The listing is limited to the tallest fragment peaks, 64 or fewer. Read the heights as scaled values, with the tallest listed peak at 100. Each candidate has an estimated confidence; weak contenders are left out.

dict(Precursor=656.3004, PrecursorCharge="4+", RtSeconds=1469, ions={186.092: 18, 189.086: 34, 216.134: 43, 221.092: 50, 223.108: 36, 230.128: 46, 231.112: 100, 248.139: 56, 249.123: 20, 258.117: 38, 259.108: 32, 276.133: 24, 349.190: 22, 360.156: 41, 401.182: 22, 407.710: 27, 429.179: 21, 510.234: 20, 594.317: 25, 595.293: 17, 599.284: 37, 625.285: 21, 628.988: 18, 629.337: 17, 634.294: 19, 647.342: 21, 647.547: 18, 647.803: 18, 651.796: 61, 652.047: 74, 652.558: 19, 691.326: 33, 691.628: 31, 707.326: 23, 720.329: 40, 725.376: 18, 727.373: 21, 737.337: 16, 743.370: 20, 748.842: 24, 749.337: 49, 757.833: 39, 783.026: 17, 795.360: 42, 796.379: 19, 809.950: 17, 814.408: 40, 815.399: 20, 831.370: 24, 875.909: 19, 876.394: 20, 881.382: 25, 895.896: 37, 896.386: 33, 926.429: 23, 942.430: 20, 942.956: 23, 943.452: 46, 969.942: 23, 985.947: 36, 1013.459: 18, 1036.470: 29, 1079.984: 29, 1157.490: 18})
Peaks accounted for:
221.092	y2
349.190	y3
599.284	y5
727.373	y6
814.408	y7
407.710	y7²⁺
943.452	y8
942.430	y16²⁺
985.947	y17²⁺
1036.470	y18²⁺
691.326	y18³⁺
1079.984	y19²⁺
720.329	y19³⁺
749.337	y20³⁺
783.026	y21³⁺
276.133	b2
926.429	y8-NH3
795.360	y14-NH3²⁺
259.108	b2-NH3
360.156	b3-NH3
757.833	b14-H2O²⁺
831.370	b15-H2O²⁺
896.386	b16-NH3²⁺
248.139	a2
651.796	precursor-H2O⁴⁺
652.047	precursor-NH3⁴⁺
189.086	internal TS
216.134	internal SK
231.112	internal FT-H2O
249.123	internal FT
510.234	internal SYKM
Possible peptides:
1) QFTSSTSYNRGDSTFESKSYKMA (confidence 99%)
Modified residues: none
Molecular formula: C112H168N30O41S
Calculated monoisotopic mass: 2621.1704 Da
Error: +0.8 ppm
Backbone bonds with an ion: 12 of 22
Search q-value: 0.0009
Source protein: Fibrinogen alpha chain (FGA, P02671)
Location: 582-604
Taxon: Homo sapiens
Observed mass: 2621.172 Da
Residues whose order the peaks leave open: Q1-F2, Y8-F15, S19-Y20, M22-A23

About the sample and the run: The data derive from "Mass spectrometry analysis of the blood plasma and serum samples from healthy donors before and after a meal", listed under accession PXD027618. The sample originates from Homo sapiens. Conditions of this sample: material: blood serum; clinical group: healthy; extract: endogenous peptides (below 10 kDa ultrafiltrate, C18 desalted). Digestion enzyme: none used. The measurements were made on Q Exactive HF.